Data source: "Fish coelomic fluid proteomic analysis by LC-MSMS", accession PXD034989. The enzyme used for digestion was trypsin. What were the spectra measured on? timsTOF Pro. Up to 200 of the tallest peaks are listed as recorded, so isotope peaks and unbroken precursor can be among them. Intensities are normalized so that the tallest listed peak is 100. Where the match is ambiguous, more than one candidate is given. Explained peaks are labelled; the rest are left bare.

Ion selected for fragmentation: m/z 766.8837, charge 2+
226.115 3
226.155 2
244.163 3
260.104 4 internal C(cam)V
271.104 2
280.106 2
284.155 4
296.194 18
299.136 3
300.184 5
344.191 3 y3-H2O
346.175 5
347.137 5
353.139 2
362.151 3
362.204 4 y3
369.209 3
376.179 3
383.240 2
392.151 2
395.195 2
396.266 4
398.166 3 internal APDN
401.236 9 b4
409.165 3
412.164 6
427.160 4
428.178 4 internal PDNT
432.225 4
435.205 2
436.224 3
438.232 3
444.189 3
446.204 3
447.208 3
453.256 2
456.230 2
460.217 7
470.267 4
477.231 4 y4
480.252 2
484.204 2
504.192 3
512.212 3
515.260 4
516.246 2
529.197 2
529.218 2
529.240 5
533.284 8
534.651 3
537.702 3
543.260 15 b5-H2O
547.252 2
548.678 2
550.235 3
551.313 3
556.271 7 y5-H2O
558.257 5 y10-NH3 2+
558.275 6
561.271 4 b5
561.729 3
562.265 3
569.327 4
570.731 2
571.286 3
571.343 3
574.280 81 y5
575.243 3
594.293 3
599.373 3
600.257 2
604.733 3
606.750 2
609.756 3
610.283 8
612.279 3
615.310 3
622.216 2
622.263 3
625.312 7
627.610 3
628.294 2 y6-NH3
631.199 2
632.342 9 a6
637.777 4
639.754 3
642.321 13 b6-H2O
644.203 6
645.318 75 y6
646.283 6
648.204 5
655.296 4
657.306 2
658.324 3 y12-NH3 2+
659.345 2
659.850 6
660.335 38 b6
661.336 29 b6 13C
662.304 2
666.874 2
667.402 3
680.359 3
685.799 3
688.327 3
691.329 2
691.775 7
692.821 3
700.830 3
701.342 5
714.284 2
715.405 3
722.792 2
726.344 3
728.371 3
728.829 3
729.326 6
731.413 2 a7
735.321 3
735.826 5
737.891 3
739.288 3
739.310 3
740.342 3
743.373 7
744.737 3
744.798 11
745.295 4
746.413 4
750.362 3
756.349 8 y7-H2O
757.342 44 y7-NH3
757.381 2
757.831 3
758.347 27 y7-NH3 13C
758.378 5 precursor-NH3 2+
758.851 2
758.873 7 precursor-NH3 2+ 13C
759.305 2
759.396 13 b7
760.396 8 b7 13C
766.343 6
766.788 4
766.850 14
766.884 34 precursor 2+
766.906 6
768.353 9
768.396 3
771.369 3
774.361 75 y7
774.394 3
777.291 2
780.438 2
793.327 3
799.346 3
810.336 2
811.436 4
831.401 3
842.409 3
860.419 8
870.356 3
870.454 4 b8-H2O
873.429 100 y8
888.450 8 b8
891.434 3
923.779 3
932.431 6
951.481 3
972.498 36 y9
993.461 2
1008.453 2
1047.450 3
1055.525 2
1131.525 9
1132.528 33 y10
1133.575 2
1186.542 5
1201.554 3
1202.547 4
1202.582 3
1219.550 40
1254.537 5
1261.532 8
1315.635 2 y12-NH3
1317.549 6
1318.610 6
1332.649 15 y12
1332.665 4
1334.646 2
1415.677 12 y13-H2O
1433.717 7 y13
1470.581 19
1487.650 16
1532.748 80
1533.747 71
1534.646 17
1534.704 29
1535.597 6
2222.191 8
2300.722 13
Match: VTVTC(cam)VVEAPDNTK, firm
Theoretical neutral mass: 1531.7552 Da
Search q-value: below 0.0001
Order taken from the database: V3-T4, N12-K14